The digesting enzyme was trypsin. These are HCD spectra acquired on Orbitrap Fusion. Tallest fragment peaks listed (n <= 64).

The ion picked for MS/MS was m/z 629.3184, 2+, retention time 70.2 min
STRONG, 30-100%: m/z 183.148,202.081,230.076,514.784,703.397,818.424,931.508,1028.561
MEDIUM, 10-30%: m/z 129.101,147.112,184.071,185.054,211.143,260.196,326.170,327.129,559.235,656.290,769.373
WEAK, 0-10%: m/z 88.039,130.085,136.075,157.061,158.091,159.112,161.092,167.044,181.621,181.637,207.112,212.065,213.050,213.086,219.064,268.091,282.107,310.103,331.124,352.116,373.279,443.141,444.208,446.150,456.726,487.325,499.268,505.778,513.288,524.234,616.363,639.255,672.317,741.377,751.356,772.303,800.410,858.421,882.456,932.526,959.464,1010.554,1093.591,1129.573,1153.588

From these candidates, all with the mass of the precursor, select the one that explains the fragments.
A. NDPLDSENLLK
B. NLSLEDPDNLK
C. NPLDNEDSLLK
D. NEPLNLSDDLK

A, that is, NDPLDSENLLK.

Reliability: almost certain
Assignments: immonium D 88.039 | y1-H2O 129.101 | y1-NH3 130.085 | y1 147.112 | PL-CO internal 183.148 | a2 202.081 | PL internal 211.143 | b2-H2O 212.065 | b2-NH3 213.050 | DP internal 213.086 | b2 230.076 | y2 260.196 | b3-NH3 310.103 | DPL internal 326.170 | b3 327.129 | SEN internal 331.124 | y3 373.279 | SENL internal 444.208 | DSEN internal 446.150 | y4 487.325 | y9-H2O²⁺ 505.778 | y9²⁺ 514.784 | y5 616.363 | PLDSEN internal 656.290 | y6 703.397 | y7-H2O 800.410 | y7 818.424 | y8 931.508 | y9-H2O 1010.554 | y9 1028.561